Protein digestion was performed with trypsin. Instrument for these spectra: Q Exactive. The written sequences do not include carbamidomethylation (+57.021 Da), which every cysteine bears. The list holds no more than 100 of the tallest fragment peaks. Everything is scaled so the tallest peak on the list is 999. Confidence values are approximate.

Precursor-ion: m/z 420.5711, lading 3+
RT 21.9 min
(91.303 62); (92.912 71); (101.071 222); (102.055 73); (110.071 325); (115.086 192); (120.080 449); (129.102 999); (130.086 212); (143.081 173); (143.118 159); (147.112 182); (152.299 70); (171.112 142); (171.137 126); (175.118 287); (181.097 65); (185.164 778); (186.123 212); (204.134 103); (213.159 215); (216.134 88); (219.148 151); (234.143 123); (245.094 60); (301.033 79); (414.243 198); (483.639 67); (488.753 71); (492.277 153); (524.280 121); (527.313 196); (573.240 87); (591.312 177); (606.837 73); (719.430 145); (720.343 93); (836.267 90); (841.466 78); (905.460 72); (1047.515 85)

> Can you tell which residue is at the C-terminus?
Lysine, written K.

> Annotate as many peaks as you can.
147.112 = y1, 234.143 = y2, 591.312 = y5, 720.343 = y6, 905.460 = y8, 488.753 = y9++, 524.280 = y10++, 213.159 = b2, 129.102 = y1-H2O, 130.086 = y1-NH3, 216.134 = y2-H2O, 527.313 = y5-CH4SO, 841.466 = y8-CH4SO, 492.277 = y10-CH4SO++, 185.164 = a2, 102.055 = E immonium

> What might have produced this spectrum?
* LVAAGKEPM[+15.9949]LSK | 99%

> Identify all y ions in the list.
y1, y2, y5, y6, y8, y9 and y10.

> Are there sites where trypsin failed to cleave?
1 found, after K6.

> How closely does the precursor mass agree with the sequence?
Taking 420.5724 as the calculated m/z, the error equals -3.2 ppm.